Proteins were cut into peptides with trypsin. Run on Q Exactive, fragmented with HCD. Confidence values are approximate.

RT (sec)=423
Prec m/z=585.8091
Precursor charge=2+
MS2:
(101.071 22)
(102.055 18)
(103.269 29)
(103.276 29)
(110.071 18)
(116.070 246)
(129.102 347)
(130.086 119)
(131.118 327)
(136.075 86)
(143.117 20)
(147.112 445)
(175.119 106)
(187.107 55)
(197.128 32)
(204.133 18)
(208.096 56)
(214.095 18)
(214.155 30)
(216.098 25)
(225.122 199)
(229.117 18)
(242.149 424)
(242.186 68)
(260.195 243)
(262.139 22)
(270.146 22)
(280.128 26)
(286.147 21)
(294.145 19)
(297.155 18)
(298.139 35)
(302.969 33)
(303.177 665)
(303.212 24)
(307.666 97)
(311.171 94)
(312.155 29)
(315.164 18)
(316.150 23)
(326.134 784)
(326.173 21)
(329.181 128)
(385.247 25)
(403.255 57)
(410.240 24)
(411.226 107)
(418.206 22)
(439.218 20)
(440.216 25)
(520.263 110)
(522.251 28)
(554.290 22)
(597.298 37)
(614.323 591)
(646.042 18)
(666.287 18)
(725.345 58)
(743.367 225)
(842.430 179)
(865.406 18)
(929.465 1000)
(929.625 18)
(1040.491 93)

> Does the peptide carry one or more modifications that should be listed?
No modifications to list.

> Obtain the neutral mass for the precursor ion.
The expression (m/z − 1.00728) × 2 evaluates to 1169.604 Da.

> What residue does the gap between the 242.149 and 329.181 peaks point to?
Gap of 87.032 observed, consistent with residue mass 87.032 for serine (S).

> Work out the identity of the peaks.
175.119 y1 +R, 303.177 y2 +Q, 418.206 y3 +D, 614.323 y5 +PV, 307.666 y5²⁺, 743.367 y6 +E, 842.430 y7 +V, 929.465 y8 +S, 242.149 b2 +IQ, 329.181 b3 +S, 286.147 y2-NH3, 597.298 y5-NH3, 1040.491 y9-NH3, 520.263 y9-H2O²⁺, 225.122 b2-NH3, 311.171 b3-H2O, 312.155 b3-NH3, 410.240 b4-H2O, 411.226 b4-NH3, 214.155 a2, 187.107 int. SV, 197.128 int. PV, 216.098 int. QS, 229.117 int. VE, 297.155 int. QSV-H2O, 298.139 int. SVE-H2O, 315.164 int. QSV, 316.150 int. SVE, 326.173 int. VEP, 440.216 int. PVDQ, 101.071 Q immonium, 102.055 E immonium

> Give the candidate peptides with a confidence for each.
IQSVEPVDQR
Assignment confidence: almost certain

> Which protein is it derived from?
Major vault protein alpha (mvpA, P34118, Dictyostelium discoideum), residues 614 to 623.

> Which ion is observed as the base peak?
m/z 929.465 is y8: the last 8 residues (SVEPVDQR), charge 1+.

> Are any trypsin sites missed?
There are none.

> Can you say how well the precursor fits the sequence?
Theoretical m/z = 585.8093, thus error = -0.3 ppm.